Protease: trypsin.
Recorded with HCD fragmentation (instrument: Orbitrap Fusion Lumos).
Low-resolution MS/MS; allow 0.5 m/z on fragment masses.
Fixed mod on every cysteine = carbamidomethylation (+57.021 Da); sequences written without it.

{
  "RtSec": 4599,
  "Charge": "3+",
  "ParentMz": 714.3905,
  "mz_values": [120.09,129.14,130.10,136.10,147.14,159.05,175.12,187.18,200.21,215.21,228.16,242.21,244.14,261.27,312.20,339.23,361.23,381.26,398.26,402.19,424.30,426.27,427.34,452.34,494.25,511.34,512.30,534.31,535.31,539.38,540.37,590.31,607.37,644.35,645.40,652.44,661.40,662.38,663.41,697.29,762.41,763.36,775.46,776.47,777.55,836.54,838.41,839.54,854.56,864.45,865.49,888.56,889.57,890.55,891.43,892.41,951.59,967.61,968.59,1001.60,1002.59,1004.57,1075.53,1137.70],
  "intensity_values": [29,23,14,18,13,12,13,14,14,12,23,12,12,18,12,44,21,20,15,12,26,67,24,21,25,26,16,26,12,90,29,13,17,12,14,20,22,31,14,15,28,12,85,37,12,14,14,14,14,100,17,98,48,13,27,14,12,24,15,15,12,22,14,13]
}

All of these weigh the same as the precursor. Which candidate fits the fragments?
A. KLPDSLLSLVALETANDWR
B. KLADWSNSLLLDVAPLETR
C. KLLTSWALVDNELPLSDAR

Candidate A, KLPDSLLSLVALETANDWR.

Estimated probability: 99%
Interpreted peaks:
175.12 y1
361.23 y2
590.31 y4
661.40 y5
762.41 y6
891.43 y7
1004.57 y8
1075.53 y9
242.21 b2
339.23 b3
854.56 b8
967.61 b9
534.31 b10^2
1137.70 b11
836.54 b8-H2O
426.27 a4
644.35 y11^2 or y5-NH3
159.05 immonium W
763.36 y6+i
892.41 y7+i
968.59 b9+i